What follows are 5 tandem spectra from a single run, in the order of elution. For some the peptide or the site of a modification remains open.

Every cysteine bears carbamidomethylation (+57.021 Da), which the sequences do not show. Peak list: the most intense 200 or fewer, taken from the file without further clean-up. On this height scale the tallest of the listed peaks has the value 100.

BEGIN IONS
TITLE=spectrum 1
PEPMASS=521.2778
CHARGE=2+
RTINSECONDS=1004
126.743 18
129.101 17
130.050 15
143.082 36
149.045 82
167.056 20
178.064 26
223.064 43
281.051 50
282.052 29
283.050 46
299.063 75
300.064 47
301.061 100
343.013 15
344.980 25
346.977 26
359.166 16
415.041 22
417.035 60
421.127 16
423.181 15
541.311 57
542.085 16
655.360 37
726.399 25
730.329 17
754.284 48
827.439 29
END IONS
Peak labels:
541.311 y5
655.360 y6
726.399 y7
827.439 y8
143.082 b2
Likeliest peptide: AAATANPTAPR selected as M+1
Assignment confidence: 0.99
Could also be: none close

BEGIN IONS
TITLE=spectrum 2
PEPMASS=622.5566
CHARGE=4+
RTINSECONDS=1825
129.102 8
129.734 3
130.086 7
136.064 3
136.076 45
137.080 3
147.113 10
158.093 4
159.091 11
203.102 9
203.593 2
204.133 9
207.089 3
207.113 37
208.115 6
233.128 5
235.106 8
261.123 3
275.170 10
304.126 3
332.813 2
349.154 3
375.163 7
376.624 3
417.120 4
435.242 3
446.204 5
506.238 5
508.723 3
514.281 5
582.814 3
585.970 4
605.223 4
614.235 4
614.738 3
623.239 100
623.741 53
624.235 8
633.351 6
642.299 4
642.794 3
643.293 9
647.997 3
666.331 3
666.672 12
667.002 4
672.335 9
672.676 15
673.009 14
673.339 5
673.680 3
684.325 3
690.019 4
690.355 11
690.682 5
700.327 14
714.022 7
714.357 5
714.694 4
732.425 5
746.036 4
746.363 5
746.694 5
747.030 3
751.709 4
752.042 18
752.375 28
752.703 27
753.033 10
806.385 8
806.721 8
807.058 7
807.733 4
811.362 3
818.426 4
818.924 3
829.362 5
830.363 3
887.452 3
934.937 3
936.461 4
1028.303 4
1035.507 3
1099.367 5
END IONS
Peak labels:
147.113 y1
204.133 y2
275.170 y3
633.351 y7
732.425 y8
435.242 y9²⁺
514.281 y11²⁺
582.814 y12²⁺
666.331 y21³⁺
690.019 y22³⁺
751.709 y24³⁺
235.106 b2
349.154 b3
129.102 y1-H2O
130.086 y1-NH3
207.113 a2
136.076 imm. Y
137.080 imm. Y 13C
208.115 a2 13C
Likeliest peptide: AYNAAGGQHVD(-h2o)SIGHGTHVSGTIAGK
Assignment confidence: 0.15
Could also be: AYNAAGGQHVDS(-h2o)IGHGTHVSGTIAGK 0.10
The peaks do not settle the modification site.

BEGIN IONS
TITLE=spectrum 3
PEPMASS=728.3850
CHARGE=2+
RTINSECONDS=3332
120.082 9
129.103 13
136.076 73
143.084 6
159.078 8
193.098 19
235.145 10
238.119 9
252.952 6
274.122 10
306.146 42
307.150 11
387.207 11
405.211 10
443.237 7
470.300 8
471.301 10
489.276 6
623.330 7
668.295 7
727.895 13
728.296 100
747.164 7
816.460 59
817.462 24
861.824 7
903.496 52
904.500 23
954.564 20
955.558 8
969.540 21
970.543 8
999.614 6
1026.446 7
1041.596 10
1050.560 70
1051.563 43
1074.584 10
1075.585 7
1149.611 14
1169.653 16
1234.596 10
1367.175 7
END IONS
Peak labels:
816.460 y8
903.496 y9
1050.560 y10
1149.611 y11
143.084 b2
306.146 b3
405.211 b4
443.237 y9-H2O²⁺
387.207 b4-H2O
159.078 SA internal
120.082 imm. F
136.076 imm. Y
307.150 b3 13C
817.462 y8 13C
904.500 y9 13C
1051.563 y10 13C
Likeliest peptide: AAYVFSPSATTALR selected as M+1
Assignment confidence: 0.90
Could also be: none close

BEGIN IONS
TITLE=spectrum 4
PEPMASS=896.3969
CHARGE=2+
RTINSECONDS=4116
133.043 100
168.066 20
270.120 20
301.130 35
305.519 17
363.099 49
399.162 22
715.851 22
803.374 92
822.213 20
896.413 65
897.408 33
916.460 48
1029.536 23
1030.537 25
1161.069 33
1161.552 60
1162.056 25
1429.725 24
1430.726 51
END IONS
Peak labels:
270.120 y2
399.162 y3
803.374 y7
916.460 y8
1029.536 y9
1429.725 y13
363.099 b3
133.043 imm. C(cam)
1030.537 y9 13C
Likeliest peptide: SDCPDSTLLGTFVENH
Assignment confidence: 0.90
Could also be: none close

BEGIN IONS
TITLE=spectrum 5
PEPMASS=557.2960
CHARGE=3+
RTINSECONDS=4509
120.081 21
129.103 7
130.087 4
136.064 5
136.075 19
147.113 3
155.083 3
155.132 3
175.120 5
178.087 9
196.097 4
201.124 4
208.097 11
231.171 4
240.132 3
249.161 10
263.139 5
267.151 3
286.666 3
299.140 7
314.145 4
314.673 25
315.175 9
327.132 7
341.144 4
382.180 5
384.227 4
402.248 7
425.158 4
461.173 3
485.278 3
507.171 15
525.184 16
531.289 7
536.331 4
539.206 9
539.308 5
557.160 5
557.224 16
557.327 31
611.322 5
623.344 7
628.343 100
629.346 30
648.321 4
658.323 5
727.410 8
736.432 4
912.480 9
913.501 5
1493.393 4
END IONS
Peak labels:
175.120 y1
402.248 y3
531.289 y4
628.343 y5
314.673 y5²⁺
727.410 y6
912.480 y9
658.323 b5
611.322 y5-NH3
249.161 a2
341.144 PEN internal
120.081 imm. F
136.075 imm. Y
315.175 y5²⁺ 13C
629.346 y5 13C
Likeliest peptide: IYSFFVGGAVPENLR selected as M+1
Assignment confidence: 0.99
Could also be: none close

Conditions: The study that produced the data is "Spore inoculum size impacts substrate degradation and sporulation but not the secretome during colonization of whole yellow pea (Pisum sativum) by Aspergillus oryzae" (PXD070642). Organisms in this study: Lathyrus oleraceus and Aspergillus oryzae RIB40. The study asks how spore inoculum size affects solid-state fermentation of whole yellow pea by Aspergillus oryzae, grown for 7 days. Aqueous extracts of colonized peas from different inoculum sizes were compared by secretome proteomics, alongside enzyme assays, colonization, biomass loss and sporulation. Recorded for this sample: material: aqueous extract of colonized pea; time: 7 days; medium: whole yellow pea (solid-state fermentation). Digestion was done with trypsin. Recorded on Orbitrap Exploris 480.